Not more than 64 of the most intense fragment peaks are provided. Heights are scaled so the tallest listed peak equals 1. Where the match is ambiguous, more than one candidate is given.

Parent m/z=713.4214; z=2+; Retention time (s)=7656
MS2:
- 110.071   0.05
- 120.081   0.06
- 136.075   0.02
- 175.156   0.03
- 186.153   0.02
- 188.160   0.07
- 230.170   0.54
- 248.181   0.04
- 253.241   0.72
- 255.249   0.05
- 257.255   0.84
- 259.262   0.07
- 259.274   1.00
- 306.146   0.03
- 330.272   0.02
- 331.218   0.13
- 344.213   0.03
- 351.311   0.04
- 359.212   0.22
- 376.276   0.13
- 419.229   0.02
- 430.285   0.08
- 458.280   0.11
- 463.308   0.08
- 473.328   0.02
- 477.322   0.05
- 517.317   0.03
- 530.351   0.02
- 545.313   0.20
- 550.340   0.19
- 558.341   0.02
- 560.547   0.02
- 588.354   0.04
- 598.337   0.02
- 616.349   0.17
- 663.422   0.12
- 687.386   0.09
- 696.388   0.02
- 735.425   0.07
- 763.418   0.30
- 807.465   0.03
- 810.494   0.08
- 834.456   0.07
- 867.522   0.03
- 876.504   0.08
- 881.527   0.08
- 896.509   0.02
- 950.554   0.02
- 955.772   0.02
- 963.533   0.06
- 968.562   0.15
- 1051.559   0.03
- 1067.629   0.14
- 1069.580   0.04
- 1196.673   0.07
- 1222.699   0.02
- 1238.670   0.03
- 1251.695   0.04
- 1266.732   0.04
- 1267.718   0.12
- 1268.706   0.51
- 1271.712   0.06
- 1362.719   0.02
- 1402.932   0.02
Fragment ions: 376.276 = y1 +K(tmt); 463.308 = y2 +S; 550.340 = y3 +S; 663.422 = y4 +L; 810.494 = y5 +F; 881.527 = y6 +A; 968.562 = y7 +S; 1067.629 = y8 +V; 359.212 = b1 +(tmt)-E; 458.280 = b2 +V; 545.313 = b3 +S; 616.349 = b4 +A; 763.418 = b5 +F; 876.504 = b6 +L; 963.533 = b7 +S; 950.554 = y7-H2O; 598.337 = b4-H2O; 331.218 = a1; 430.285 = a2; 517.317 = a3; 588.354 = a4; 735.425 = a5; 306.146 = internal SAF; 419.229 = internal SAFL; 120.081 = Imm-F; 230.170 = tag ion
Suggested sequence: (tmt)-EVSAFLSSK(tmt), secure
PTMs: a TMT 6/10/11-plex tag on the N-terminus and a TMT 6/10/11-plex tag on K9 | Calculated mass: 1424.8281 Da | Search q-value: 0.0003 | Protein: EF-hand domain-containing protein (MGAL_10B064840, A0A8B6CC76) | Residues: 49-57 | Taxon: Mytilus galloprovincialis | Stretches of unproven order: none

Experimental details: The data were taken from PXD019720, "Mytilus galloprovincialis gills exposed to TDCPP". Origin (species): Mytilus galloprovincialis. Recorded for this sample: run type: fraction series; material: gills; mixed conditions: control, solvent control (acetone) and TDCPP 10 µg/L at 7 and 28 days; extract: high pH reversed-phase peptide fraction; fraction: fraction 6. Peptides were produced with trypsin as the protease. Instrument | LTQ Orbitrap Elite.